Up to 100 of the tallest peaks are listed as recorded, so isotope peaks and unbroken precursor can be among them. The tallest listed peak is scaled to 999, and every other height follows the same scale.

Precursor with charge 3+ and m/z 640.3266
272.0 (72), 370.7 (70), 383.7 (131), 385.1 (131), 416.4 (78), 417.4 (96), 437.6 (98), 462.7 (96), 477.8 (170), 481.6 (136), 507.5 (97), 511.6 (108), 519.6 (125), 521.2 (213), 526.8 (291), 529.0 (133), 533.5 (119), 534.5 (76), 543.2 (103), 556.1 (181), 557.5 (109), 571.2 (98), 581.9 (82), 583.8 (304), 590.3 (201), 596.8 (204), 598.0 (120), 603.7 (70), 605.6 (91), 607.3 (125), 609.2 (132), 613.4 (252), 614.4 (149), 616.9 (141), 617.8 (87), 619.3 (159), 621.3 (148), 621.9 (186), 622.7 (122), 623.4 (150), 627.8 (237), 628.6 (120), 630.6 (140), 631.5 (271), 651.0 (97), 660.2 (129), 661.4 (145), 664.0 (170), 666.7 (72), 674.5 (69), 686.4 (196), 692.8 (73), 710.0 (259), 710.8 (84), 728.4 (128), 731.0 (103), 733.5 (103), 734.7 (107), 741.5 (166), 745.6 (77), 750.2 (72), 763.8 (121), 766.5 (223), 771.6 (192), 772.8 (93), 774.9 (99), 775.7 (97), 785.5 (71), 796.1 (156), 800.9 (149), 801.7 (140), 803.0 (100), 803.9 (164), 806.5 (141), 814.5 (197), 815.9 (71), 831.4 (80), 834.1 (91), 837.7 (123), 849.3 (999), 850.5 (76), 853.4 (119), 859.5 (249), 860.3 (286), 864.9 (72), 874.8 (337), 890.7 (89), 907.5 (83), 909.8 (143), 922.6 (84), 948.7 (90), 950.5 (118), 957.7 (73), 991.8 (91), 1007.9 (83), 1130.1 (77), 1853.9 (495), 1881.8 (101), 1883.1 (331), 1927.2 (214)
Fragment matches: nothing assigned
Proposed peptide: unassigned
Precursor neutral mass: 1917.958 Da

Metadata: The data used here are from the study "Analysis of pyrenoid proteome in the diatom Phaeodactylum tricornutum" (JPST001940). The analysed material came from Phaeodactylum tricornutum. The proteins had been digested by trypsin. Source instrument: LTQ Orbitrap. Fragment tolerance: 0.5 m/z.